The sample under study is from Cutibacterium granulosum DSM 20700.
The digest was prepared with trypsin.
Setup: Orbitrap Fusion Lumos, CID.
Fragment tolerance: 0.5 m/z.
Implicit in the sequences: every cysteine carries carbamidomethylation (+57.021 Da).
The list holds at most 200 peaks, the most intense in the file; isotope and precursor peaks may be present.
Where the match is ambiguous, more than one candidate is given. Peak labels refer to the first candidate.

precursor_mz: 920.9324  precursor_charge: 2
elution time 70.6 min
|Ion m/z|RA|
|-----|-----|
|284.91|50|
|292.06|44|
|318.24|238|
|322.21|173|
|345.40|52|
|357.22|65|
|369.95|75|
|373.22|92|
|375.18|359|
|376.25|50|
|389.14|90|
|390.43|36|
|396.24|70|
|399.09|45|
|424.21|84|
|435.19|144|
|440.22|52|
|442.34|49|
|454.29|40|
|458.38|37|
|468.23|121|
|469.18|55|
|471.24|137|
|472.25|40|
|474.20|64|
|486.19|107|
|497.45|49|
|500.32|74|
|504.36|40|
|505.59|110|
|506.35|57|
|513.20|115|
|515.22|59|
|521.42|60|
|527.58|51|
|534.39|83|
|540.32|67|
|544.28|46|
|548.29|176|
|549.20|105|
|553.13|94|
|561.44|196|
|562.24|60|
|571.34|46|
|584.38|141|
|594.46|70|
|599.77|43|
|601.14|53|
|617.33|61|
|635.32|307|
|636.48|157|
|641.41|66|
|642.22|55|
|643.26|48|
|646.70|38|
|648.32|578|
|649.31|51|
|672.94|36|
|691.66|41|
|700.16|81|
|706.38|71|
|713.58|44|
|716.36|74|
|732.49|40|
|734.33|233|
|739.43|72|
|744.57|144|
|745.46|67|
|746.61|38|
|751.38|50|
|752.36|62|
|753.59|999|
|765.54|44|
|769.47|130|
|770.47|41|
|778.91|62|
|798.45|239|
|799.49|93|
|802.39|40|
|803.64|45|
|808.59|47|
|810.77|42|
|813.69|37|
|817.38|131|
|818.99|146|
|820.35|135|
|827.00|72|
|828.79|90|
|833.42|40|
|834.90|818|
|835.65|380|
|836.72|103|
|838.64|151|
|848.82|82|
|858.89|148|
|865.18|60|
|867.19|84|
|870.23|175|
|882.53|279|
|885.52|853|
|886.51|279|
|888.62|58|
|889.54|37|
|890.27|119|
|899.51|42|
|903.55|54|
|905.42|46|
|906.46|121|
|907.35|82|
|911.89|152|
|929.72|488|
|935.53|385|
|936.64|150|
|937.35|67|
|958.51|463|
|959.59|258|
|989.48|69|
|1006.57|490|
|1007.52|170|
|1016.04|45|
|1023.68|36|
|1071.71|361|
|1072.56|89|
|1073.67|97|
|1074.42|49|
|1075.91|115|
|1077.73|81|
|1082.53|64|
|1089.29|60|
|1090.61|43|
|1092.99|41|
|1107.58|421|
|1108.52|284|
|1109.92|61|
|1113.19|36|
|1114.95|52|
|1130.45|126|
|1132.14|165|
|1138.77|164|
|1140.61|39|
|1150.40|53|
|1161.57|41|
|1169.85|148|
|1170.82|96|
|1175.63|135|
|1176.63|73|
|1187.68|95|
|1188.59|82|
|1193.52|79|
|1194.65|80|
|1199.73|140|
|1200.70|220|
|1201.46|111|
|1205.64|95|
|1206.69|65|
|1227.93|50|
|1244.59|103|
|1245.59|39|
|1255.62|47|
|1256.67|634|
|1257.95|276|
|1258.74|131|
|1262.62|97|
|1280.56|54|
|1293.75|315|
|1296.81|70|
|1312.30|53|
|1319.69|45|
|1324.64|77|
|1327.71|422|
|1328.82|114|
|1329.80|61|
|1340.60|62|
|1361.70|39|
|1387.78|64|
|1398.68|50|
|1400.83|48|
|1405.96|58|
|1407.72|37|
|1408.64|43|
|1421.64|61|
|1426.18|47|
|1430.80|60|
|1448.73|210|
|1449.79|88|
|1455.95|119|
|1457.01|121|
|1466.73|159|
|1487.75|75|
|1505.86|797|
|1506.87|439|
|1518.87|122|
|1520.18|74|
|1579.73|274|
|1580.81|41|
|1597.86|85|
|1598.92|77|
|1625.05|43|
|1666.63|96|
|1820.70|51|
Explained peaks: 375.18 y3, 474.20 y4, 561.44 y5, 648.32 y6, 935.53 y8, 1006.57 y9, 1107.58 y10, 1293.75 y11, 1408.64 y12, 1505.86 y13, 753.59 y13++, 834.90 y14++, 885.52 y15++, 548.29 b5, 734.33 b6, 906.46 b8, 1193.52 b10, 1280.56 b11, 1466.73 b13, 1597.86 b14, 357.22 y3-H2O, 1090.61 y10-NH3, 1487.75 y13-H2O, 318.24 b3-H2O, 716.36 b6-H2O, 1175.63 b10-H2O, 1262.62 b11-H2O, 1448.73 b13-H2O, 1579.73 b14-H2O, 706.38 a6, 817.38 b7-H2O or y7-NH3, 911.89 prec-H2O++, 376.25 y3 13C, 562.24 y5 13C, 649.31 y6 13C, 907.35 b8 13C, 936.64 y8 13C, 1108.52 y10 13C, 1176.63 b10-H2O 13C, 1449.79 b13-H2O 13C, 1506.87 y13 13C, 1580.81 b14-H2O 13C, 1598.92 b14 13C
Top candidate: ATYPDWTATWSSVMPK, 99%
Modified residues: none
Theoretical neutral mass: 1839.8502 Da
Explained intensity: 40%
Bonds covered: 13 of 15
Taxon: Cutibacterium granulosum
Neutral mass: 1839.850 Da